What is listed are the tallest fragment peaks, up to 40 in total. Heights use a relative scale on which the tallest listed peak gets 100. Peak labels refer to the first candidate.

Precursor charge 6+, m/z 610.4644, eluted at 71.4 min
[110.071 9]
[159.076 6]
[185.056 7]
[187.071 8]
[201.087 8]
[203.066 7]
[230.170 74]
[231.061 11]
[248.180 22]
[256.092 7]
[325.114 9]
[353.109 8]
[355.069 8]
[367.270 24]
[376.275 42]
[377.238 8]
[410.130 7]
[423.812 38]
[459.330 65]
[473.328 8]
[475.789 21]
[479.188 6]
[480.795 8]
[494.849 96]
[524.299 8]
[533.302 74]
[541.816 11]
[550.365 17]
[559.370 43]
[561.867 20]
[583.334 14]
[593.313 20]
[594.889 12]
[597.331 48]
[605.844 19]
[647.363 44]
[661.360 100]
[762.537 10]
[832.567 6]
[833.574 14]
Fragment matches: 376.275 -> y1 +K[+229.1629]; 367.270 -> y2^2 +K[+229.1629]; 423.812 -> y3^2 +L; 459.330 -> y4^2 +A; 494.849 -> y5^2 +A; 559.370 -> y6^2 +E; 594.889 -> y7^2 +A; 377.238 -> b1 +[+229.1629]-F; 593.313 -> b3 +TD; 475.789 -> b4^2 +K[+229.1629]; 533.302 -> b5^2 +D; 597.331 -> b6^2 +Q; 661.360 -> b7^2 +Q; 550.365 -> y6-H2O^2; 524.299 -> b5-H2O^2; 159.076 -> internal EG-CO; 187.071 -> internal EG; 201.087 -> internal AE; 203.066 -> internal DD-CO; 231.061 -> internal DD; 230.170 -> intact tag
Proposed peptides:
1) [+229.1629]-FTDK[+229.1629]DQQPS[+79.9663]GS[+79.9663]EGEDDDAEAALK[+229.1629]K[+229.1629] (99%)
PTMs: a TMT 6/10/11-plex tag on the N-terminus, a TMT 6/10/11-plex tag on K4, phosphorylation on S9, phosphorylation on S11, a TMT 6/10/11-plex tag on K23 and a TMT 6/10/11-plex tag on K24; Formula: C138[13C]16H247N33[15N]4O60P2; Theoretical neutral mass: 3656.7307 Da; Precursor mass error: +3.3 ppm; Matched intensity: 75%; Source protein: THUMP domain-containing protein 1 (THUMPD1, Q9NXG2); Residues: 78-101; Species: Homo sapiens; Precursor neutral mass: 3656.743 Da; Order taken from the database: T2-D3, P8-D17

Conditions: Organism(s): Homo sapiens. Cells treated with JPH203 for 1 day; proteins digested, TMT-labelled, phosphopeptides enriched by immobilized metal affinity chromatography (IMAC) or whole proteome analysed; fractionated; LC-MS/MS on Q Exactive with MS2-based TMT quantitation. Sample details: strain: HuCCT1; material: biliary tract cancer cells; extract: IMAC phosphopeptide enrichment. The protease used was trypsin. The instrument was Q Exactive.